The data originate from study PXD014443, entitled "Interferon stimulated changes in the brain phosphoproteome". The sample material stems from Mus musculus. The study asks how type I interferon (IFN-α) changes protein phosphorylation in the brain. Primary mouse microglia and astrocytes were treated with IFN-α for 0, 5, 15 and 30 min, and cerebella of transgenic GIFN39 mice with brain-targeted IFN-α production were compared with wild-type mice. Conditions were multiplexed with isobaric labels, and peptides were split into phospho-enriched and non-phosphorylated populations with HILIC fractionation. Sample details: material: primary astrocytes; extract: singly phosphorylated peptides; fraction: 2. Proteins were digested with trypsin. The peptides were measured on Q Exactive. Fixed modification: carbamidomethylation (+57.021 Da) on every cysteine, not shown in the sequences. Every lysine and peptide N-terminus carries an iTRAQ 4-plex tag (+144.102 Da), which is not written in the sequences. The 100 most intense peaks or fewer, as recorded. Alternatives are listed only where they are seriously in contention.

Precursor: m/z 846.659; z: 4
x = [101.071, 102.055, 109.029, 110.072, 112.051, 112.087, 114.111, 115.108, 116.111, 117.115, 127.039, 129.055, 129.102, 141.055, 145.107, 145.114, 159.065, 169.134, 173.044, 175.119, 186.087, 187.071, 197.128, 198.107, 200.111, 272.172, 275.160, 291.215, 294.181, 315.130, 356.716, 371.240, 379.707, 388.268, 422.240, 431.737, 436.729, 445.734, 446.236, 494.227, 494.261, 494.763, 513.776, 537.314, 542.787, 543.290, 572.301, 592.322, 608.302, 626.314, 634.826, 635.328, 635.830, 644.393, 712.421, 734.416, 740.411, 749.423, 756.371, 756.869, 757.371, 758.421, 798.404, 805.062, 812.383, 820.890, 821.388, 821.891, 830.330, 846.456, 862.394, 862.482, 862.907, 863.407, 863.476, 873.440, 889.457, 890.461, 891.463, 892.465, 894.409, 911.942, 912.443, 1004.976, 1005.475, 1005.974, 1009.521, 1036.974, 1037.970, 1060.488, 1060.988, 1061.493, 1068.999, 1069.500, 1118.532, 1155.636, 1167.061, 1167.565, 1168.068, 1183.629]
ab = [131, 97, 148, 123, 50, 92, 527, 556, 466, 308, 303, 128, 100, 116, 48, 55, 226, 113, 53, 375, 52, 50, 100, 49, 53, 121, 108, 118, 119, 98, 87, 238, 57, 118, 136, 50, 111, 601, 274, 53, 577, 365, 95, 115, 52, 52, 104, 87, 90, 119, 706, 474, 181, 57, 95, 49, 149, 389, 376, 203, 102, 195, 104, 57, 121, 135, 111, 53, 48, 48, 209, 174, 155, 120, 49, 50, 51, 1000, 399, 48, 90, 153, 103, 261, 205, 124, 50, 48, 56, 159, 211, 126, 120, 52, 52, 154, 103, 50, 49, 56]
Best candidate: RPQYSNPPVQGEVM(+15.99)EGADNQGAGEQGRPVR
Estimated confidence: very high, 99%
Close rivals: none
Calculated monoisotopic mass: 3382.6194 Da | Cleavages seen: 13 of 29 | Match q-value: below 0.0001 | Organism: Mus musculus | Order taken from the database: R1-N6, G11-V13, G16-D18, N19-Q20, G21-E24, Q25-R27, P28-V29
Fragment ions: b6 at 890.461, y12++ at 634.826, b6++ at 445.734, b7++ at 494.261, reporter ion at 115.108, reporter ion at 114.111, y12++ 13C at 635.328, reporter ion at 116.111, b6 13C at 891.463, y15++ at 756.371, y1 at 175.119, b7++ 13C at 494.763, reporter ion at 117.115, b6++ 13C at 446.236, y20-CH4SO++ at 1004.976, y3 at 371.240, y20-CH4SO++ 13C at 1005.475, y15++ 13C at 756.869, y12++ 13C2 at 635.830, a9 at 1155.636, int PPVQ at 422.240, y16++ at 820.890, Q immonium at 101.071, y20-CH4SO++ 13C2 at 1005.974, y16-NH3++ at 812.383, y12-NH3++ at 626.314, int PPV at 294.181, int PV-CO at 169.134, y16++ 13C at 821.388, b6-H2O++ at 436.729, y15++ 13C2 at 757.371, int PV at 197.128, int QGE at 315.130, E immonium at 102.055, y6 at 712.421, y10++ at 513.776, R-NH3 immonium at 112.087, y17++ at 894.409, int PPVQGE at 608.302, b9++ at 592.322, y6++ at 356.716, b5-H2O++ at 379.707, b9 at 1183.629, y16++ 13C2 at 821.891, int QG at 186.087, b8++ 13C at 543.290, b8++ at 542.787, b6-NH3 at 873.440, int GE at 187.071, y10-NH3 at 1009.521, y20++ at 1036.974, b6 13C2 at 892.465